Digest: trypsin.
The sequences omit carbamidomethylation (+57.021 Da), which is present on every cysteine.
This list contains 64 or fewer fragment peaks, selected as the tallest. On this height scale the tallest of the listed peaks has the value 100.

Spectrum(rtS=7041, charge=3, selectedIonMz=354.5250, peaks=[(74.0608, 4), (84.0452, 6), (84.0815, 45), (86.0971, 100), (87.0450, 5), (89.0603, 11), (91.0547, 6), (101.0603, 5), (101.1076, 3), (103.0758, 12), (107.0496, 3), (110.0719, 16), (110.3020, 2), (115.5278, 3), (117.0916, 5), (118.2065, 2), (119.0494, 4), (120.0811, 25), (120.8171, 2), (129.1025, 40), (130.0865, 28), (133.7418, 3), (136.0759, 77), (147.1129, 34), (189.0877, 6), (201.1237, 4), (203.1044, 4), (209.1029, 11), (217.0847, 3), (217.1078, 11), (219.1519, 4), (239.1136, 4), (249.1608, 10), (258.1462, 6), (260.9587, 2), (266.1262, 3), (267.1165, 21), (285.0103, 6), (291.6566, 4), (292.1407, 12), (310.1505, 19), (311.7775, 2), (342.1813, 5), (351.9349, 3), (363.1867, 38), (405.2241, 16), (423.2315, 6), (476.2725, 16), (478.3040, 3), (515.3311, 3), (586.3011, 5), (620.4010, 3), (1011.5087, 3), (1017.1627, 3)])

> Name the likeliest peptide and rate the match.
  AHTLYISEK (almost certain, 98%)

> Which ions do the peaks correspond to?
y1^2+ = 74.0608, imm E-H2O = 84.0452, imm K-NH3 = 84.0815, imm L/I = 86.0971, imm K = 101.1076, imm H = 110.0719, y1-H2O = 129.1025, y1-NH3 = 130.0865, imm Y = 136.0759, y1 = 147.1129, IS internal = 201.1237, b2 = 209.1029, HT internal = 239.1136, y2-H2O = 258.1462, b3-H2O = 292.1407, b3 = 310.1505, y3 = 363.1867, b4-H2O = 405.2241, b4 = 423.2315, y4 = 476.2725, b5 = 586.3011

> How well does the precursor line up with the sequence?
Theoretical m/z = 354.5257, thus error = -2.0 ppm.

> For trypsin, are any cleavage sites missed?
No.